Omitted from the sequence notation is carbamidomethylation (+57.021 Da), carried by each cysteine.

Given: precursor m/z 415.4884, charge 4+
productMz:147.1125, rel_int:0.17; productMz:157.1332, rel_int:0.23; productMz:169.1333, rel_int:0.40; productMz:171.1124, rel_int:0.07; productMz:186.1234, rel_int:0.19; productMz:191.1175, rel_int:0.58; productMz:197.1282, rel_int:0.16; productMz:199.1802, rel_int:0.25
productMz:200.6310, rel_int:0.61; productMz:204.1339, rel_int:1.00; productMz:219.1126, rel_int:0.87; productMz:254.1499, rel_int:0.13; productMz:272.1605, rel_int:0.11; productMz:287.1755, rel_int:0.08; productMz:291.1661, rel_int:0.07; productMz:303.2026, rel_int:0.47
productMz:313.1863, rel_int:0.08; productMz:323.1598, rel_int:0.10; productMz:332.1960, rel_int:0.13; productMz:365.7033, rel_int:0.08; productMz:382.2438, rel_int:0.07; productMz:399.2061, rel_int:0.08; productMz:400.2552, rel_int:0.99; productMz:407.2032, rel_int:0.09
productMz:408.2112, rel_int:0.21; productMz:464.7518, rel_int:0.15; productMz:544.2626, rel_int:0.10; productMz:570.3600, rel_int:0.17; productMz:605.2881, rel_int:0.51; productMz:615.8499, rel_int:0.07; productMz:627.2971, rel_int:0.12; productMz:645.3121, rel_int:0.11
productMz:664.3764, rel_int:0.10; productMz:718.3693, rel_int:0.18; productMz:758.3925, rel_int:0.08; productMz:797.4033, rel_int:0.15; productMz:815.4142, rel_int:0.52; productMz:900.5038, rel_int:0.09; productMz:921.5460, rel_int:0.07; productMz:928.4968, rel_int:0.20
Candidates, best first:
1) FALPTAHHTLGLPVGK - 0.99
Mods: none
Molecular formula: C78H123N21O19
Calculated monoisotopic mass: 1657.9304 Da
Mass error: -3.6 ppm
Share of listed intensity explained: 68%
Observed mass: 1657.924 Da
Residues the ladder does not order: F1-A2, T5-H7, H8-L10, G11-L12
Peak annotations: {"147.11": "y1", "204.13": "y2", "303.20": "y3", "400.26": "y4", "200.63": "y4²⁺", "570.36": "y6", "921.55": "y9", "615.85": "y12²⁺", "664.38": "y13²⁺", "219.11": "b2", "332.20": "b3", "186.12": "y2-H2O", "382.24": "y4-H2O", "191.12": "a2", "169.13": "internal-PV-CO", "171.11": "internal-LG", "197.13": "internal-PV", "254.15": "internal-PVG", "272.16": "internal-TLG", "407.20": "internal-PTAH", "544.26": "internal-PTAHH", "645.31": "internal-PTAHHT"}

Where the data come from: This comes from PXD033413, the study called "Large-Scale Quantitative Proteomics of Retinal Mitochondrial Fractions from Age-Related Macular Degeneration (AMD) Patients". The analysed material came from Homo sapiens. Sample details: material: retinal pigment epithelium, organelle-enriched fraction; clinical group: early AMD (Minnesota Grading System stage 2). The protein sample was treated with trypsin for digestion. The peptides were measured on Orbitrap Fusion Lumos.